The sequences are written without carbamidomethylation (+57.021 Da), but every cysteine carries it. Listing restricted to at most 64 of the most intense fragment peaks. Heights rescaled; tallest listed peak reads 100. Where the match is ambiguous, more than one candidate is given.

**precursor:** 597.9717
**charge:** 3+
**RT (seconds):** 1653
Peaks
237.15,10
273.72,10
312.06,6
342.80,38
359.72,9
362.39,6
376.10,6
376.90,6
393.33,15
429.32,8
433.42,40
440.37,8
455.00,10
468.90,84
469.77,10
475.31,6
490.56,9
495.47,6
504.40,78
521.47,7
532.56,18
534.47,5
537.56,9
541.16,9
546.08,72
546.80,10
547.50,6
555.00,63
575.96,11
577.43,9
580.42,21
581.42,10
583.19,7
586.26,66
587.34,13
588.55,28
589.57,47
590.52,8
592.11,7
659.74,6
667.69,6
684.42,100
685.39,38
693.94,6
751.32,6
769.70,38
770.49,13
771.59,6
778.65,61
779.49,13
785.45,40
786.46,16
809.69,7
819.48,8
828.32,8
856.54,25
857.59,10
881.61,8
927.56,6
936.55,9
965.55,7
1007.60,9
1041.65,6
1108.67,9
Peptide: HVTHLYNAATPFQHR (confidence 99%)
Elemental formula: C81H118N26O21
Precursor error: -1.8 ppm
Share of listed intensity explained: 58%
Bonds covered: 11 of 14
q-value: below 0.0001
From protein: N-acetylglucosamine-6-phosphate deacetylase (nagA, A0A0H3K7G5)
Protein's organism: Staphylococcus aureus
Neutral mass: 1790.893 Da
Peaks accounted for: 237.15 (b2), 342.80 (y5++), 393.33 (y6++), 433.42 (b7++), 440.37 (y3), 468.90 (b8++), 475.31 (b4), 495.47 (b9-H2O++), 504.40 (b9++), 521.47 (y9++), 555.00 (b10++), 587.34 (y4), 592.11 (parent-H2O+++), 684.42 (y5), 685.39 (y5 M+1), 751.32 (b6), 778.65 (y13++), 785.45 (y6), 786.46 (y6 M+1), 809.69 (b14++), 828.32 (y14++), 856.54 (y7), 857.59 (y7 M+1), 927.56 (y8), 936.55 (b8), 1007.60 (b9), 1041.65 (y9), 1108.67 (b10)

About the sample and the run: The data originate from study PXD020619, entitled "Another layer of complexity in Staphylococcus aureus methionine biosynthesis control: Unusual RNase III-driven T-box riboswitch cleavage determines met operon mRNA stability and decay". Organism(s): Staphylococcus aureus subsp. aureus str. Newman. Sample conditions: strain: Newman; material: cells; medium: chemically defined medium without methionine; treatment: methionine addition after methionine deprivation; dose: 10 mM methionine; time: 60 min after methionine addition; method: Orbitrap Elite, label-free. Digestion of the proteins employed trypsin. The method of fragmentation was CID. Low-resolution MS/MS; allow 0.5 m/z on fragment masses.